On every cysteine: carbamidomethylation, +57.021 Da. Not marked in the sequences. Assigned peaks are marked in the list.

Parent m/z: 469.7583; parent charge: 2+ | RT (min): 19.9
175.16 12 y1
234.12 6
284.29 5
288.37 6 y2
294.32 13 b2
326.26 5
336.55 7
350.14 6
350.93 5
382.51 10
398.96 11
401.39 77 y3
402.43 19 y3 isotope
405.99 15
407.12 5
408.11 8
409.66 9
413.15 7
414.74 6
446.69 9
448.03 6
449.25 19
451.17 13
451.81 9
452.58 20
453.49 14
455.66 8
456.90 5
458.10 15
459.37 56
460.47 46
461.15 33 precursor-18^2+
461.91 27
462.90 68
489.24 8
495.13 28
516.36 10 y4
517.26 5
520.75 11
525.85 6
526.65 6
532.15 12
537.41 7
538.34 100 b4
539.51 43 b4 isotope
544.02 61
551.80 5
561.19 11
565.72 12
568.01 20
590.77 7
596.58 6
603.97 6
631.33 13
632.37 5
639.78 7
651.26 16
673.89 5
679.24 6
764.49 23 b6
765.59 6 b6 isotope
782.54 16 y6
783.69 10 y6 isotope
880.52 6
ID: RHEDLLR (near certain)
Modifications: none
Chemical formula: C39H67N15O12
Intensity explained: 35%
Cleavages seen: 6 of 6
Precursor neutral mass: 937.502 Da
Stretches of unproven order: none

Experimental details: The sample material stems from Arabidopsis thaliana. Recorded for this sample: material: recombinant phototropin2 protein; genotype: kinase-dead Phot2 (Phot2-DN). Proteins were cut into peptides with trypsin. The mass spectrometer used was LTQ Orbitrap, with CID as the fragmentation method. Low-resolution MS/MS; allow 0.5 m/z on fragment masses.